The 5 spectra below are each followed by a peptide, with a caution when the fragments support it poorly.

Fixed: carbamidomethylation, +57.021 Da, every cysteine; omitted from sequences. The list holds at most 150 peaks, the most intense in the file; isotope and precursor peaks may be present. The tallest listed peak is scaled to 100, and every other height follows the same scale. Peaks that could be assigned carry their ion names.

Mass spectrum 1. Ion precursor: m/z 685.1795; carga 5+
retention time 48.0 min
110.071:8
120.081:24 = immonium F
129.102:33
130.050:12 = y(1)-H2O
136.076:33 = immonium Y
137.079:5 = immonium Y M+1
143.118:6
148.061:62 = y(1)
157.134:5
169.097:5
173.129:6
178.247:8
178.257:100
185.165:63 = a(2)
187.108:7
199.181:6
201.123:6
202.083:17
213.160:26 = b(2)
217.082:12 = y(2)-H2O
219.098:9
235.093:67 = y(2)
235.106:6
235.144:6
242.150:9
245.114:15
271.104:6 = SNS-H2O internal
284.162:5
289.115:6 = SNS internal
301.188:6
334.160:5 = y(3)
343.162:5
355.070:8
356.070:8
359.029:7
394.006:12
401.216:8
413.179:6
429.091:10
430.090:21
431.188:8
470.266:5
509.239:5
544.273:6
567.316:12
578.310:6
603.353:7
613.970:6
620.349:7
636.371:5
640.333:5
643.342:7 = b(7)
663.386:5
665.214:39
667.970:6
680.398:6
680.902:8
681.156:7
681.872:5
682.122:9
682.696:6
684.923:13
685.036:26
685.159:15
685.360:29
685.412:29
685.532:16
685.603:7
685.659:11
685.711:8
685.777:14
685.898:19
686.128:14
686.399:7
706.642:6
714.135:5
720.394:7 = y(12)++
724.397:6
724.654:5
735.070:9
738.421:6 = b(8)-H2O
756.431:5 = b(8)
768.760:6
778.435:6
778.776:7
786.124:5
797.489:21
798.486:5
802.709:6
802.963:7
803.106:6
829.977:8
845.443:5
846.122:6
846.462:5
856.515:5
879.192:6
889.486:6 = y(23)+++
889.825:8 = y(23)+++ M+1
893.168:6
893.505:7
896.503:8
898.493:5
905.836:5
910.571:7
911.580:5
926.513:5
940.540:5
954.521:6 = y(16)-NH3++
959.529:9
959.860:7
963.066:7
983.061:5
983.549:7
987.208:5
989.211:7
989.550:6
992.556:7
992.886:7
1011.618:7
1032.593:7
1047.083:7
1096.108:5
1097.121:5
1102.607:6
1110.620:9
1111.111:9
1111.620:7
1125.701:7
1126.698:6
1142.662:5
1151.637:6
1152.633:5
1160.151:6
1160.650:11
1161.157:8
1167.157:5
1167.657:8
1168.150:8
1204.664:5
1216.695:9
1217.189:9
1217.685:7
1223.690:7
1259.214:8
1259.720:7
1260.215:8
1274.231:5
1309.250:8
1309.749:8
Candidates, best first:
* LVSNSAALIQQATTVKNKDIRKFLDGIYVSE (confidence 60%)
Observed mass: 3420.861 Da

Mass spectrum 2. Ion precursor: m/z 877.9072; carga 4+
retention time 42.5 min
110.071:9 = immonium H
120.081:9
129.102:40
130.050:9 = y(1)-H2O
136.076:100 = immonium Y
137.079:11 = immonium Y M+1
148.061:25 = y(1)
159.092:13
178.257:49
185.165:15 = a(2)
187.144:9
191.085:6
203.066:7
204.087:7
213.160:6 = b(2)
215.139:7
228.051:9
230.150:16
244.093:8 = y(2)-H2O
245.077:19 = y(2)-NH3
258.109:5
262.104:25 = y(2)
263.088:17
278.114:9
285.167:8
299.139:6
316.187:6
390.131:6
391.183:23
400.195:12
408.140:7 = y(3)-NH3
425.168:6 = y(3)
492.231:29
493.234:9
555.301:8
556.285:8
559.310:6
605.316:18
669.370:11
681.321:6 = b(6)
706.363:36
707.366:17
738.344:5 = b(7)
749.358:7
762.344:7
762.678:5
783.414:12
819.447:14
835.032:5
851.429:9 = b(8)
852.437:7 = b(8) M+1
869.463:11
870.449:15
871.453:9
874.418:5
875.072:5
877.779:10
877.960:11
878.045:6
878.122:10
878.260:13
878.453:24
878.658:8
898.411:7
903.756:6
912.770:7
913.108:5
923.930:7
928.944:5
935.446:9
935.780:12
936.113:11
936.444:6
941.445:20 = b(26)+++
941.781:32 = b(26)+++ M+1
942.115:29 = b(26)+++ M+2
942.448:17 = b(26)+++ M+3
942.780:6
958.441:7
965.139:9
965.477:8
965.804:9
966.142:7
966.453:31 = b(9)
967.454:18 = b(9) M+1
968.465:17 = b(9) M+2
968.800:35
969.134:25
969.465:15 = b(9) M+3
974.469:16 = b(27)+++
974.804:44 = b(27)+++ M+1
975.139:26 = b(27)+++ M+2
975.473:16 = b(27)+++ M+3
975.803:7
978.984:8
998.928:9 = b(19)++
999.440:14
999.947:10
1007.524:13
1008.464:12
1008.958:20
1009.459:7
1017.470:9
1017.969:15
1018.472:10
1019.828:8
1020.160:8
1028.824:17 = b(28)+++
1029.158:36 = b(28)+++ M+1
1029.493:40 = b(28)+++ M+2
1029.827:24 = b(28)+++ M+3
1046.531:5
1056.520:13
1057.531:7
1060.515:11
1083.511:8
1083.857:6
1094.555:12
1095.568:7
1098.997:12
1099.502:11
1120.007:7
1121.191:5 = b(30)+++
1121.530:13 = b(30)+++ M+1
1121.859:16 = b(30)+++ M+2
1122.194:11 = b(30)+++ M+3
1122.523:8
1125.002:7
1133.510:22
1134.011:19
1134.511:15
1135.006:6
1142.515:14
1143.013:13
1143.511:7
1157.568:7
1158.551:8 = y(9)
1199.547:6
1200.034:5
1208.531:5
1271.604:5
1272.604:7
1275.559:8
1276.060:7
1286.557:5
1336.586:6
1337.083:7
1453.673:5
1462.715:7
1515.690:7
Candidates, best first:
* VISDEHGIDPTGTYHGDSDLQLDRISVYYNE (confidence 90%)
Calculated mass: 3507.6066 Da; Cleavages seen: 12 of 30; Organism: Homo sapiens; Observed mass: 3507.600 Da

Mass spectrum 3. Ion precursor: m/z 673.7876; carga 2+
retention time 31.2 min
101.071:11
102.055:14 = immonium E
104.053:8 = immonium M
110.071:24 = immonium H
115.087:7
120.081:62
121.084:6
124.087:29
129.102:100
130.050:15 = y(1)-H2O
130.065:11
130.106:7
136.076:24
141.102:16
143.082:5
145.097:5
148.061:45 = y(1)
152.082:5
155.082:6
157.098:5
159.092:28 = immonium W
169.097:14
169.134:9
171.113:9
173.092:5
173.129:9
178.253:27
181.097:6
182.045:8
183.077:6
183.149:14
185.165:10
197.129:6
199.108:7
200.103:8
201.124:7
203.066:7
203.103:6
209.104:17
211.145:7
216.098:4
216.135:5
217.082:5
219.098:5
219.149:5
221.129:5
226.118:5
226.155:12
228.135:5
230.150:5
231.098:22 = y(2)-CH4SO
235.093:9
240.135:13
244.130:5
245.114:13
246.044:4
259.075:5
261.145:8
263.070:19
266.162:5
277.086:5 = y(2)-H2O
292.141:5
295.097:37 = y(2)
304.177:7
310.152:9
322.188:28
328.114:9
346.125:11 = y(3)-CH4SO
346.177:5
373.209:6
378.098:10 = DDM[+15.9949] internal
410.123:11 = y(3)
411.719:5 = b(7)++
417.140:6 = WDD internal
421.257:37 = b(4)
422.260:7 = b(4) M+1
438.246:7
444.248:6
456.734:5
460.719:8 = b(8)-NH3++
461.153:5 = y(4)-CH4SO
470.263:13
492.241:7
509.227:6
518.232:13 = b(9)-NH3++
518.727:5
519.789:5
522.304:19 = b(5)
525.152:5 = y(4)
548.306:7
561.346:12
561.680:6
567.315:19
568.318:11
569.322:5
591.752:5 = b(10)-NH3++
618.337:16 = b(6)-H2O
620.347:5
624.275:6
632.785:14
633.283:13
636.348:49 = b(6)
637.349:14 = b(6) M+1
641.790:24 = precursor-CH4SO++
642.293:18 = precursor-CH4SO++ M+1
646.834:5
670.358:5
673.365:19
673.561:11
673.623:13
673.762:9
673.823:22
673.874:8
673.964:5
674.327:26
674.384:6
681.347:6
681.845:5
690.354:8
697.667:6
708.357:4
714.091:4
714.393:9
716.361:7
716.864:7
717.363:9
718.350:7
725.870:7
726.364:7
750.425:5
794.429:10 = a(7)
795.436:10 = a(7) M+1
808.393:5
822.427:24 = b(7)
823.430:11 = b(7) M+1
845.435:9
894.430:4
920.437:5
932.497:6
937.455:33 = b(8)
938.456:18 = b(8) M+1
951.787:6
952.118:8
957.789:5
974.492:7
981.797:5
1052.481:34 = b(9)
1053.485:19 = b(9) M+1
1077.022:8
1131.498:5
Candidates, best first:
* HGIITNWDDM[+15.9949]E (confidence 99%)
Calculated mass: 1345.5609 Da; Cleavages seen: 7 of 10; Observed mass: 1345.561 Da

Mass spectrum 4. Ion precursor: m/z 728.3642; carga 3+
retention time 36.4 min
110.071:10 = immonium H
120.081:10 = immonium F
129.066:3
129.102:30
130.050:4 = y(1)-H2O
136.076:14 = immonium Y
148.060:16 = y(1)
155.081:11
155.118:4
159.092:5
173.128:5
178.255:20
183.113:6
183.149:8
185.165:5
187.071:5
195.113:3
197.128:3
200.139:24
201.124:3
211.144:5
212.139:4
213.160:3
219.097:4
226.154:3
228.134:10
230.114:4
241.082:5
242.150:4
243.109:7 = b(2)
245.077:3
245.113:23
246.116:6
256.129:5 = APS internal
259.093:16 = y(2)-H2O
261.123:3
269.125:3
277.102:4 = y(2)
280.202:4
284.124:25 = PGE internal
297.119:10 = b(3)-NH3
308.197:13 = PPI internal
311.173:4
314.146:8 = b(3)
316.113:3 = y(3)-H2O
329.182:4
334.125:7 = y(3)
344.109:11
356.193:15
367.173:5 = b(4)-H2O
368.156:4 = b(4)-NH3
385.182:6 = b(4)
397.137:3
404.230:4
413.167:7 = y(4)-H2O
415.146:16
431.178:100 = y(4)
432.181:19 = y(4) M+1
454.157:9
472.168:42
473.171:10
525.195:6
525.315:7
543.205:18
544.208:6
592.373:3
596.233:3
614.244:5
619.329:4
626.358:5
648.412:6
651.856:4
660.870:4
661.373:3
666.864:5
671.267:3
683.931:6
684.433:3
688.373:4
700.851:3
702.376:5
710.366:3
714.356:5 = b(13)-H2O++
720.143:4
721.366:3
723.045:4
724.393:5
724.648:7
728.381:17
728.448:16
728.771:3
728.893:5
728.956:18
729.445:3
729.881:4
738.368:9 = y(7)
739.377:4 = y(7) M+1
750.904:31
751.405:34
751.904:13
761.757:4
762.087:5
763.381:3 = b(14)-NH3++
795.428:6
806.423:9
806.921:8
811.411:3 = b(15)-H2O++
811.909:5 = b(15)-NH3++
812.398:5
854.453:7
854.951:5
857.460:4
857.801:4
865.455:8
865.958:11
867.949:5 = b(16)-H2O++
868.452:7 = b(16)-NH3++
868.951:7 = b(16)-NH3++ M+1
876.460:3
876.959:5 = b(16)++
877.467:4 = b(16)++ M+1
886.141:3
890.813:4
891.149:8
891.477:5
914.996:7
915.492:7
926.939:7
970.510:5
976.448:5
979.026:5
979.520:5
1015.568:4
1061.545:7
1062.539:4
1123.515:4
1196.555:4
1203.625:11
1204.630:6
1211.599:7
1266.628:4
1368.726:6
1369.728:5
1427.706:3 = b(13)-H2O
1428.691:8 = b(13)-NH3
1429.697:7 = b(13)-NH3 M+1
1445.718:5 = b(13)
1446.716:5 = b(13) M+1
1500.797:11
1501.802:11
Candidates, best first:
* QNAAPSHTKFSIYPPIPGEE (confidence 90%)
Calculated mass: 2182.0695 Da; Cleavages seen: 8 of 19; Organism: Homo sapiens; Observed mass: 2182.071 Da

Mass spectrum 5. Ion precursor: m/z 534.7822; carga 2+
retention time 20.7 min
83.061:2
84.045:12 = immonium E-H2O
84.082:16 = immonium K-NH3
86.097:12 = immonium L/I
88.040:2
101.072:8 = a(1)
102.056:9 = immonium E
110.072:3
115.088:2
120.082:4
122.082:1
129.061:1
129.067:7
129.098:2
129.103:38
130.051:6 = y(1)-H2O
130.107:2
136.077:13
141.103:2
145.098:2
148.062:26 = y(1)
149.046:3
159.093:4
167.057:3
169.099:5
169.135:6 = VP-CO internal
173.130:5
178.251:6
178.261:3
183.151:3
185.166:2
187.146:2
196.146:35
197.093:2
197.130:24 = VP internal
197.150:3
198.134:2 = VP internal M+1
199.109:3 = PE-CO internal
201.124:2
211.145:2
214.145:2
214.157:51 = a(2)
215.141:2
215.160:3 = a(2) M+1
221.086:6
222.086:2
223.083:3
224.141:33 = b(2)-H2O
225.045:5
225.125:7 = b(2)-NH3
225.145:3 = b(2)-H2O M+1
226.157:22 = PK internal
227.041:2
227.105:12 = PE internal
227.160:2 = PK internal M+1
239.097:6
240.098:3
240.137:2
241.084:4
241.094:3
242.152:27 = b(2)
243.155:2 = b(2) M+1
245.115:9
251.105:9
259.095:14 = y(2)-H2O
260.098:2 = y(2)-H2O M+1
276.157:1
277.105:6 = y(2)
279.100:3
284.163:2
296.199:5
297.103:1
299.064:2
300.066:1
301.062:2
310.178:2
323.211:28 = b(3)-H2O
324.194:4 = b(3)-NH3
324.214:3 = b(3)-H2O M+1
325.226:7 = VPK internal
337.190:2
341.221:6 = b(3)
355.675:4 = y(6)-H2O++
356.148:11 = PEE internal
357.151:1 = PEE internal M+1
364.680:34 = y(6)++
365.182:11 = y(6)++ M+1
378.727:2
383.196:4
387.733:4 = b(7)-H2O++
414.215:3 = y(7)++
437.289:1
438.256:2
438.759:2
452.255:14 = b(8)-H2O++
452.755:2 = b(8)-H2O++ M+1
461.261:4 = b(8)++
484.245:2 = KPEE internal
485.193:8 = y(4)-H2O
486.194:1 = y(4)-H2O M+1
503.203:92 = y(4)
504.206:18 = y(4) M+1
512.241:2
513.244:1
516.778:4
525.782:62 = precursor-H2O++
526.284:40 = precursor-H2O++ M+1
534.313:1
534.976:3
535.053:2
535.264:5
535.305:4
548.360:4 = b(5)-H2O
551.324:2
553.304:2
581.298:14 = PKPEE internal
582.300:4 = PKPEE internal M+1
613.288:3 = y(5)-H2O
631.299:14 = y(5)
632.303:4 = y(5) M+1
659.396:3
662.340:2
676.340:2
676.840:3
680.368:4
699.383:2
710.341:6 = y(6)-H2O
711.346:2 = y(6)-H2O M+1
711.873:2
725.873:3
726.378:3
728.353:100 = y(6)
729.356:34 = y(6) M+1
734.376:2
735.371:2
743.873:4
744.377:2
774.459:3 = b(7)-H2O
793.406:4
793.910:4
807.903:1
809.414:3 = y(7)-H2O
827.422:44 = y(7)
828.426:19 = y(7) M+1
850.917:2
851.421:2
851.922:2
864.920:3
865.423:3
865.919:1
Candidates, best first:
* QIVPKPEEE (confidence 95%)
Calculated mass: 1067.5499 Da; Cleavages seen: 6 of 8; Organism: Homo sapiens; Observed mass: 1067.550 Da

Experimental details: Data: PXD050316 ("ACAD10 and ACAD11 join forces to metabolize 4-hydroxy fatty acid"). The material is from Homo sapiens. Recorded for this sample: material: cell lysate affinity pull-down; extract: anti-HA pull-down. Protease used: Glu-C. Instrument: Orbitrap Fusion Lumos; fragmentation: HCD.